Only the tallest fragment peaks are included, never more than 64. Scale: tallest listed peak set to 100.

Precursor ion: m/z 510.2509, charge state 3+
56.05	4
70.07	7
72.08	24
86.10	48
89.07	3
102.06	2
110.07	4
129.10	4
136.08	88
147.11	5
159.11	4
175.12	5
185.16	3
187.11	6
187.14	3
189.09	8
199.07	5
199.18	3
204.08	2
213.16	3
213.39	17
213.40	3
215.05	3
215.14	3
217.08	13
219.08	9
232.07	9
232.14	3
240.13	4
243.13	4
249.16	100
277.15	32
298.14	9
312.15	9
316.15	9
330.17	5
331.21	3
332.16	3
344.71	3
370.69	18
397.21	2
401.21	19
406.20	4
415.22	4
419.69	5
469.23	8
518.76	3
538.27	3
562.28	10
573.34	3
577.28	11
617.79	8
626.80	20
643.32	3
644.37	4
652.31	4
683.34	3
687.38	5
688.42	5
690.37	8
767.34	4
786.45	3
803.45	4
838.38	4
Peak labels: y1 = 175.12, y3 = 401.21, y4 = 538.27, y5 = 652.31, y6 = 767.34, y7 = 838.38, y7^2 = 419.69, y8^2 = 469.23, y9^2 = 518.76, y10^2 = 562.28, y11^2 = 626.80, y12^2 = 683.34, b2 = 277.15, b3 = 406.20, y11-H2O^2 = 617.79, a2 = 249.16, int. SV-CO = 159.11, int. SV = 187.11, int. ES-CO = 189.09, int. ES-H2O = 199.07, int. LE-CO = 215.14, int. ES = 217.08, int. LE = 243.13, int. ESV-H2O = 298.14, int. LES-H2O = 312.15, int. ESV = 316.15, int. LES = 330.17, int. ESVV = 415.22, imm P = 70.07, imm V = 72.08, imm L/I = 86.10, imm E = 102.06, imm H = 110.07, imm Y = 136.08
ID: YLESVVADNHPER (0.99)
Calculated mass: 1527.7318 Da | Error: -0.6 ppm | Intensity explained: 76% | From protein: Fatty acid synthase subunit beta, fungi type (CNAG_02099, J9VVH4) | Position in protein: 1617-1629 | Taxon: Cryptococcus neoformans | Precursor neutral mass: 1527.731 Da
Probable co-eluting peptide: AC[+57.0215]VNELVGR, 2+, precursor 509.26. Ions: b2 = 232.07, y2 = 232.14, y3 = 331.21, y5 = 573.34, y6 = 687.38, y7 = 786.45

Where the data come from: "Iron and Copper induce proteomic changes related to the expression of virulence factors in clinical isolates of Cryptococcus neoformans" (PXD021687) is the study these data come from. Species: Cryptococcus neoformans VNI. The sample: strain: clinical isolate 2807 (VNI); material: cytoplasmic protein extract of yeast cells; medium: minimal medium. Protease for the digest: trypsin. Instrument = Q Exactive HF.